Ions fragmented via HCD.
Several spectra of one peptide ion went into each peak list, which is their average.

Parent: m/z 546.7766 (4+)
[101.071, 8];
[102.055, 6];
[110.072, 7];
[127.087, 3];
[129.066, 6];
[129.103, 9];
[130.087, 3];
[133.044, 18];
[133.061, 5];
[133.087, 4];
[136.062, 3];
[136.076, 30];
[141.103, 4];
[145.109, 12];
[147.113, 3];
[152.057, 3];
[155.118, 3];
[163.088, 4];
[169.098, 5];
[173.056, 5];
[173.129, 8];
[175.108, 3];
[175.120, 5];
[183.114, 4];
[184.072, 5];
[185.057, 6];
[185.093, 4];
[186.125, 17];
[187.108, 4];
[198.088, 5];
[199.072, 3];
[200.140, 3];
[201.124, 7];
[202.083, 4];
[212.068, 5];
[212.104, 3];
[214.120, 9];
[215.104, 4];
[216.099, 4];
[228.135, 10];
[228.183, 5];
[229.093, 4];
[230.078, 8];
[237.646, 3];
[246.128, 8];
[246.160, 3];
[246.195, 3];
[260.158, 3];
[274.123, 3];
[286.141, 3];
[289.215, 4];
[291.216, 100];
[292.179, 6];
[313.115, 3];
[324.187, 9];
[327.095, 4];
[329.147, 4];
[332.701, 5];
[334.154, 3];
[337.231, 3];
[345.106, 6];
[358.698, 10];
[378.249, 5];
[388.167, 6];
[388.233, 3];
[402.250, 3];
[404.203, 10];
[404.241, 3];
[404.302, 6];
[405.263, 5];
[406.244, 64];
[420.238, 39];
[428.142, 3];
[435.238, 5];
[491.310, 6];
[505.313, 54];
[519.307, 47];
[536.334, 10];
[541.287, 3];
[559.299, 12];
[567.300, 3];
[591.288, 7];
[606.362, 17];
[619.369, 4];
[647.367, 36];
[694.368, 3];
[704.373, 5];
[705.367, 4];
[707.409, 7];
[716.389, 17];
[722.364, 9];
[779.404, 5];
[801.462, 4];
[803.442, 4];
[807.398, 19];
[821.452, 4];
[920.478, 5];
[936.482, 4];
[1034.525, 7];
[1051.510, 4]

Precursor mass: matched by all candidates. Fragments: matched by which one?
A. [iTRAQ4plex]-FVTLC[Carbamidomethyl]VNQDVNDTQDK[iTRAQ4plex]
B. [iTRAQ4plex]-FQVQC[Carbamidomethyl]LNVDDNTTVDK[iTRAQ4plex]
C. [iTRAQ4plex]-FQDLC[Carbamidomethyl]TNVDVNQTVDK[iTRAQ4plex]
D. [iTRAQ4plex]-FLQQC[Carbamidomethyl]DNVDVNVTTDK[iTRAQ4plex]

It is B, [iTRAQ4plex]-FQVQC[Carbamidomethyl]LNVDDNTTVDK[iTRAQ4plex]. b and y ions matched to peaks: 3 for A, 15 for B, 6 for C and 6 for D.

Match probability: 99%
Peak identities:
* 291.22 = y1
* 406.24 = y2
* 505.31 = y3
* 606.36 = y4
* 707.41 = y5
* 821.45 = y6
* 936.48 = y7
* 1051.51 = y8
* 292.18 = b1
* 420.24 = b2
* 519.31 = b3
* 647.37 = b4
* 807.40 = b5
* 920.48 = b6
* 1034.53 = b7
* 388.23 = y2-H2O
* 803.44 = y6-H2O
* 491.31 = a3
* 619.37 = a4
* 779.40 = a5
* 173.13 = TV-CO internal
* 183.11 = TV-H2O internal
* 186.13 = NV-CO internal
* 187.11 = VD-CO internal
* 198.09 = NT-H2O internal
* 200.14 = QV-CO internal
* 201.12 = TV internal
* 202.08 = DN-CO internal
* 214.12 = NV internal
* 215.10 = VD internal
* 216.10 = NT internal
* 228.14 = QV internal
* 230.08 = DN internal
* 246.13 = C[Carbamidomethyl]L-CO internal
* 274.12 = C[Carbamidomethyl]L internal
* 329.15 = NVD internal
* 345.11 = DDN internal
* 388.17 = VQC[Carbamidomethyl] internal
* 101.07 = immonium Q
* 133.04 = immonium C(cam)
* 145.11 = cleaved tag